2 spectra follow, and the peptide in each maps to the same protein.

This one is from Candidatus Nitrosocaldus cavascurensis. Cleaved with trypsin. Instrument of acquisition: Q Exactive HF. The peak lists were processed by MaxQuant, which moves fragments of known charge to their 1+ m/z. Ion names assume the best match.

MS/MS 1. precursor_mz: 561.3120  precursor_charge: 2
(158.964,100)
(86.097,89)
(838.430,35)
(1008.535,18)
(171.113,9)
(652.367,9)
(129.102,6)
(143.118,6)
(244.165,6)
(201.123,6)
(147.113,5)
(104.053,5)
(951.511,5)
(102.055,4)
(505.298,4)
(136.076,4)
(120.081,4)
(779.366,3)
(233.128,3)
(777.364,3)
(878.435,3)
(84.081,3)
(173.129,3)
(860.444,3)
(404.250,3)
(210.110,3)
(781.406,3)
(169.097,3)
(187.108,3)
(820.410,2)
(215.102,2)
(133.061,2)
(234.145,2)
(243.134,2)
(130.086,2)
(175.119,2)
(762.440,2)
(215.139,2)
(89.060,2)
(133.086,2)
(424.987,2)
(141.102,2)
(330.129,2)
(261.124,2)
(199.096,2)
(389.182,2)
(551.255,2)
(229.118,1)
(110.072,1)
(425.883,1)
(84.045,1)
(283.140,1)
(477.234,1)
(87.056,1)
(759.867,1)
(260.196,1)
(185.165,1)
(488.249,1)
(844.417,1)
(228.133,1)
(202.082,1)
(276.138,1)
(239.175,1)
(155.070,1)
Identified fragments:
147.113	y1 +K
260.196	y2 +I
404.250	y4 +GS
505.298	y5 +T
652.367	y6 +F
781.406	y7 +E
838.430	y8 +G
951.511	y9 +I
1008.535	y10 +G
171.113	b2 +IG
129.102	y1-H2O
130.086	y1-NH3
844.417	b9-H2O
143.118	a2
173.129	internal-SI-CO
201.123	internal-SI
228.133	internal-GIG
84.045	imm. E-H2O
84.081	imm. K-NH3
86.097	imm. L/I
102.055	imm. E
120.081	imm. F
Peptide matches:
* IGIGEFTGSIK (high)

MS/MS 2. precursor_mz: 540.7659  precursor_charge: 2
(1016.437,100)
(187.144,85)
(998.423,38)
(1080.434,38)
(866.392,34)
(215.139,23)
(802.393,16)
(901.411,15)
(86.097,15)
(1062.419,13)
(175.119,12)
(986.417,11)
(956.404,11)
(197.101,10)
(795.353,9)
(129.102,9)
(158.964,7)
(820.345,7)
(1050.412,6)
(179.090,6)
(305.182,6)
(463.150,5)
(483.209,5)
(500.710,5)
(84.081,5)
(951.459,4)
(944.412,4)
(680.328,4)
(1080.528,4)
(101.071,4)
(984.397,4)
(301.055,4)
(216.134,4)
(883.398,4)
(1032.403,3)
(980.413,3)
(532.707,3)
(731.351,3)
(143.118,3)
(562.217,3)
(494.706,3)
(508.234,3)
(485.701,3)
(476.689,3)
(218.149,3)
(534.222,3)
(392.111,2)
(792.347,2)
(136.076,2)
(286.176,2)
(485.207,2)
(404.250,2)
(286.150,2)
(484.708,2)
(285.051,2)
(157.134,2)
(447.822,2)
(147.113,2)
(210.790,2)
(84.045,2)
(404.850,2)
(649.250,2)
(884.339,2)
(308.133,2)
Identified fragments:
218.149	y2 +KA
305.182	y3 +S
404.250	y4 +V
680.328	y6 +EM(ox)
795.353	y7 +D
866.392	y8 +A
215.139	b2 +TL
286.176	b3 +A
802.393	y8-CH4SO
187.144	a2
1080.528	parent
392.111	internal-DEM(ox)
463.150	internal-ADEM(ox)
84.045	imm. E-H2O
84.081	imm. K-NH3
86.097	imm. L/I
Peptide matches:
* TLADEM(ox)VSKA (high)

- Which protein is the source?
  Peptide/opine/nickel ABC uptake transporter, substrate-binding protein (NCAV_0776, A0A2K5AQR5).

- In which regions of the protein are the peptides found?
  TLADEMVSKA (174-183), IGIGEFTGSIK (800-810).

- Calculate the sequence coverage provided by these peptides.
  2% coverage, from 21 of 954 residues.